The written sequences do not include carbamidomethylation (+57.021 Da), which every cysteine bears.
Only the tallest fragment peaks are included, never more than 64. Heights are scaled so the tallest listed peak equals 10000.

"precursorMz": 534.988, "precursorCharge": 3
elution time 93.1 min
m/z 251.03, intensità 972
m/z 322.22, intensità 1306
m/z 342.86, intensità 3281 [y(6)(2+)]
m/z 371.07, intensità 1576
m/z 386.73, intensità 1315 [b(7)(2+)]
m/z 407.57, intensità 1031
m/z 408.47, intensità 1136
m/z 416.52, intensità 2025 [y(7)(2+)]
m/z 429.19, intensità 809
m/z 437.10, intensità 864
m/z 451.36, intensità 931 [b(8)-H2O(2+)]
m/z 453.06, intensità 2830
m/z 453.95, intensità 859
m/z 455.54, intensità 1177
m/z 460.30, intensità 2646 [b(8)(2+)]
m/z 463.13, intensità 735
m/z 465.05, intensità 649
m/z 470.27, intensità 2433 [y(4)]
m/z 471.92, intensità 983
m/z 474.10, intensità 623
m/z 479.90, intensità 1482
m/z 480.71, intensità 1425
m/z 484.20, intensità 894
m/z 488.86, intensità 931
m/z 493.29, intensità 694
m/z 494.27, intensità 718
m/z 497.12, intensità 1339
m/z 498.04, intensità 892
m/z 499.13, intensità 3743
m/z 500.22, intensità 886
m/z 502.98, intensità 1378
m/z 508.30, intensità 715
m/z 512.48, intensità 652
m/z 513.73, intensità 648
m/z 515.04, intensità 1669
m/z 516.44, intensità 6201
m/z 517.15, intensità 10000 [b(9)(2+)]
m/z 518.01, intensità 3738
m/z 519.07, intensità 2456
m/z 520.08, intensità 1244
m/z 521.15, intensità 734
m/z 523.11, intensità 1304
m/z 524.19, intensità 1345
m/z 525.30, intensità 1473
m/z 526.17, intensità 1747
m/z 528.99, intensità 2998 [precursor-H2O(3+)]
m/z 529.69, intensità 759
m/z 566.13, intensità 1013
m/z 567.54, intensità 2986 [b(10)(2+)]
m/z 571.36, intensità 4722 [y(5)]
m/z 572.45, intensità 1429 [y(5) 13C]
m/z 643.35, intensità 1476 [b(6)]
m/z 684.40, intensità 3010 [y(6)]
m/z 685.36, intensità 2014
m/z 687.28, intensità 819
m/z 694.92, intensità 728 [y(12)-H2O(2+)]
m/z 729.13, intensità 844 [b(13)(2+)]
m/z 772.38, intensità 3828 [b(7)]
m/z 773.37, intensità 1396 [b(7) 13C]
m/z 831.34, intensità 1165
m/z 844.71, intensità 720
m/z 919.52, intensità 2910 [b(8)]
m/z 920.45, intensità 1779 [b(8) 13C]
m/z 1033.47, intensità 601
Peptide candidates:
1. VPSFLVEFITPIIK (prob. 0.90)
Mods: none
Molecular formula: C80H127N15O19
Measured neutral mass: 1601.942 Da

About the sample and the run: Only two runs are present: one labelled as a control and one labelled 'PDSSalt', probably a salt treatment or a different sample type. Protease used: trypsin. Acquired with CID fragmentation. Low-resolution MS/MS; allow 0.5 m/z on fragment masses.